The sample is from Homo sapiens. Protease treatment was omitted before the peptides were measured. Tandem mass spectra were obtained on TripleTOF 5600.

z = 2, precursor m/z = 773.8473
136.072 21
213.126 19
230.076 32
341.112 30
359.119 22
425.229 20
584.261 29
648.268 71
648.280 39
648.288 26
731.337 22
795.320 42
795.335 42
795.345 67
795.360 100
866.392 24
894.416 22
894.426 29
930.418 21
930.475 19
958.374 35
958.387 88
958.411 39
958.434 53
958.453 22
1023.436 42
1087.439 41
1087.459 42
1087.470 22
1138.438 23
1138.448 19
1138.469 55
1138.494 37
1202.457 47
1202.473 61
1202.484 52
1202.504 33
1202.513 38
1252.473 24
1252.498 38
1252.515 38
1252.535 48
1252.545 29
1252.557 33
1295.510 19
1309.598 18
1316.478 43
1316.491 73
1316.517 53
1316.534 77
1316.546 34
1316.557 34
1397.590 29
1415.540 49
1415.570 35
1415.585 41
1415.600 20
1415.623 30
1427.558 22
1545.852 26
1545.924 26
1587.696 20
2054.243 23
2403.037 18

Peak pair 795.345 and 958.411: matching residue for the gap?
Observed 163.066, residue mass 163.063, matched to tyrosine (Y).

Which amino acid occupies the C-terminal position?
Leucine or isoleucine, written L/I.

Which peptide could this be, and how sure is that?
RSM(+15.99)QEFYEDNVL (firm, 99%)

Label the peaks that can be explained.
648.280 = b5 | 795.345 = b6 | 894.416 = b7-CH4SO | 930.418 = a7 | 958.411 = b7 | 1087.459 = b8 | 1138.494 = y9-H2O | 1202.473 = b9 | 1252.515 = b10-CH4SO | 1316.517 = b10 | 1397.590 = b11-H2O | 1415.585 = b11

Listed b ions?
b5, b6, b7, b8, b9, b10 and b11.

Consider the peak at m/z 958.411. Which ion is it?
The signal at m/z 958.411 is annotated b7: the first 7 residues (RSMQEFY), charge 1+.

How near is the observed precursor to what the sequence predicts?
Calculation gives m/z 773.8458, hence an error of +2.0 ppm.